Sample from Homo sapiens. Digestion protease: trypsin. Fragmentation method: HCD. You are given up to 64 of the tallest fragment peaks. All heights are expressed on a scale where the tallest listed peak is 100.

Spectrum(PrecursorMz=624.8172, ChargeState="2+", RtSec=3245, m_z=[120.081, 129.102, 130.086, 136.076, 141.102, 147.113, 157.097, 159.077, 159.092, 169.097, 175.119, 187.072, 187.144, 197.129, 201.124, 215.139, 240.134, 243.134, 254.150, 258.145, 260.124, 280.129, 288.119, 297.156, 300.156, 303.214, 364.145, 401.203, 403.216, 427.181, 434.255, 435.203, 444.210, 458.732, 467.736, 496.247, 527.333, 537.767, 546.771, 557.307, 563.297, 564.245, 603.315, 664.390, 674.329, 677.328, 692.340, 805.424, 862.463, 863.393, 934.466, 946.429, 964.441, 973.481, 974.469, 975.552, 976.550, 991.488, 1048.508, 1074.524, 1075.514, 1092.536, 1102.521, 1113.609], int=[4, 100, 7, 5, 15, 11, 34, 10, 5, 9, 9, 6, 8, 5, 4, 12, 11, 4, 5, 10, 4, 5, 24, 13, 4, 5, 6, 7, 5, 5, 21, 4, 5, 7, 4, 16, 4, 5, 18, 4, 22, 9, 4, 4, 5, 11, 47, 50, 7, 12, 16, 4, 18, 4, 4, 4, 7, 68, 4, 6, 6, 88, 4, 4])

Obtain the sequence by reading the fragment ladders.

Precursor m/z 624.8172, charge 2+, neutral mass 1247.620 Da.

Take water plus a proton (19.018) as the start and read the y series from the C-terminus:
y1 147.113: +128.095 = K
y2 303.214: +156.101 = R
y3 434.255: +131.041 = M
y4 563.297: +129.042 = E
y5 692.340: +129.043 = E
y6 805.424: +113.084 = L/I
y7 934.466: +129.042 = E
y8 991.488: +57.022 = G
y9 1092.536: +101.048 = T
Remaining mass between the last y ion and MH+: 156.09 = tentatively R, or G + V, order unknown

b ladder, read from the N-terminal end, beginning with a proton (1.007):
b ion 157.097: +156.090 = tentatively R, or G + V, order unknown
b ion 258.145: +101.048 = T
b ion 444.210: +186.065 = tentatively W, or A + D, or E + G, order unknown
b ion 1102.521: +658.311 = a gap, not read here
Difference between MH+ less water and the last b ion: 128.10 = K

Putting the steps together: {156.090}TGELEEMRK. This is not a full sequence. Each L may be isoleucine.

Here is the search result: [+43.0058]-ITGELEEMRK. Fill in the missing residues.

The gap of 156.090 is [+43.0058]-I, calculated 156.090.
Its calculated mass is 1247.618 Da, and the precursor gives 1247.620.

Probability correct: 99%
Matched peaks:
129.102,a1
130.086,y1-NH3
147.113,y1
157.097,b1
159.077,TG internal
187.072,GE internal
215.139,EL-CO internal
240.134,b2-H2O
243.134,EL internal
258.145,b2
288.119,TGE internal
297.156,b3-H2O
300.156,GEL internal
303.214,y2
401.203,TGEL internal
403.216,y6++
434.255,y3
444.210,b4
458.732,y7-H2O++
467.736,y7++
496.247,y8++
537.767,y9-H2O++
546.771,y9++
563.297,y4
674.329,y5-H2O
692.340,y5
805.424,y6
934.466,y7
973.481,y8-H2O
974.469,y8-NH3
991.488,y8
1074.524,y9-H2O
1075.514,y9-NH3
1092.536,y9
1102.521,b9